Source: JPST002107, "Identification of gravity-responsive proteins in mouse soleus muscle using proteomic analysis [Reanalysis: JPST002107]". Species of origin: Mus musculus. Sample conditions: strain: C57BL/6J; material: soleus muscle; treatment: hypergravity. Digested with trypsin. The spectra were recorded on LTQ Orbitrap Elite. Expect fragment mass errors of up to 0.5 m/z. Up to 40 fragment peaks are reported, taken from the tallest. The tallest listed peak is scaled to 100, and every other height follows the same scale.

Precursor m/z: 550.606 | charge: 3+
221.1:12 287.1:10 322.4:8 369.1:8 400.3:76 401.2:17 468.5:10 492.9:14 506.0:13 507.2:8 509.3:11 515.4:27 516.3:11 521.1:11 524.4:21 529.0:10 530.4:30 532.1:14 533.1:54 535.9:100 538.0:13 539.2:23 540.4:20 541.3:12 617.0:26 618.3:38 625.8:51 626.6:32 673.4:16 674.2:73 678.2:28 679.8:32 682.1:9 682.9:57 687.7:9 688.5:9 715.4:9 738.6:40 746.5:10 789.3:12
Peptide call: [Carbamidomethyl]-TQQHYYEKDPKR [moderate]
Neutral mass: 1648.796 Da
Identified fragments:
ion	m/z
b2	287.1
y5²⁺	322.4
y3	400.3
y3 iso1	401.2
y7²⁺	468.5
y4	515.4
y4 iso1	516.3
y9²⁺	618.3
b9²⁺	625.8
b10²⁺	674.2
b5	715.4
b11²⁺	738.6
y11²⁺	746.5